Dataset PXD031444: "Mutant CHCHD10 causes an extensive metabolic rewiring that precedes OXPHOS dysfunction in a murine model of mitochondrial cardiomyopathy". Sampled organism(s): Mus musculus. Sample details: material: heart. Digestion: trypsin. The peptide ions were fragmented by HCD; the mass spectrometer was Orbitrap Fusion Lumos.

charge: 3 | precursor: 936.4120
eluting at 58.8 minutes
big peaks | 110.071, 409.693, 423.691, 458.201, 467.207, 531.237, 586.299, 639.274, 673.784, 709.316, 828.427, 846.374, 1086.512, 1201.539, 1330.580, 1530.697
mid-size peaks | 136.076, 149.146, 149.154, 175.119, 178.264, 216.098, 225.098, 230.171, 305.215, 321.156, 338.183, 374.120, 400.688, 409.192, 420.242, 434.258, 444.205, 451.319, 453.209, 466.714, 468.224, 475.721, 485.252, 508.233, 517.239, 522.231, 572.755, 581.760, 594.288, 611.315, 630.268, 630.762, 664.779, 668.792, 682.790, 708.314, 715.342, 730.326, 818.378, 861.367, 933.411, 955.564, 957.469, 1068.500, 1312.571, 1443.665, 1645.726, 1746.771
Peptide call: [+304.2071]-EC[+57.0215]DHSQTDSLEDEEIETFYR
Confidence: firm
PTMs: a TMTpro tag on the N-terminus and carbamidomethylation on C2; Molecular formula: C111[13C]7H176N28[15N]2O47S; Calculated monoisotopic mass: 2806.2200 Da; Error: -2.1 ppm; Share of listed intensity explained: 80%; Bonds covered: 19 of 19; Measured neutral mass: 2806.214 Da; Order not fixed by the main ion series: none
Assignments: {"110.071": "imm(H)", "136.076": "imm(Y)", "175.119": "y_1", "216.098": "internal SQ", "225.098": "internal HS", "305.215": "intact tag", "321.156": "y_2-17", "338.183": "y_2", "374.120": "internal EDE", "423.691": "b_4^2", "434.258": "b_1", "458.201": "b_5-18^2", "467.207": "b_5^2", "468.224": "y_3-17", "485.252": "y_3", "522.231": "b_6-18^2", "531.237": "b_6^2", "572.755": "b_7-18^2", "581.760": "b_7^2", "586.299": "y_4", "594.288": "b_2", "630.268": "b_8-18^2", "630.762": "b_8-17^2", "639.274": "b_8^2", "673.784": "b_9-18^2", "682.790": "b_9^2", "709.316": "b_3", "715.342": "y_5", "730.326": "b_10-18^2", "818.378": "a_4", "828.427": "y_6", "846.374": "b_4", "861.367": "b_12^2", "933.411": "b_5", "957.469": "y_7", "1068.500": "y_8-18", "1086.512": "y_8", "1201.539": "y_9", "1312.571": "y_10-18", "1330.580": "y_10", "1443.665": "y_11", "1530.697": "y_12", "1645.726": "y_13", "1746.771": "y_14"}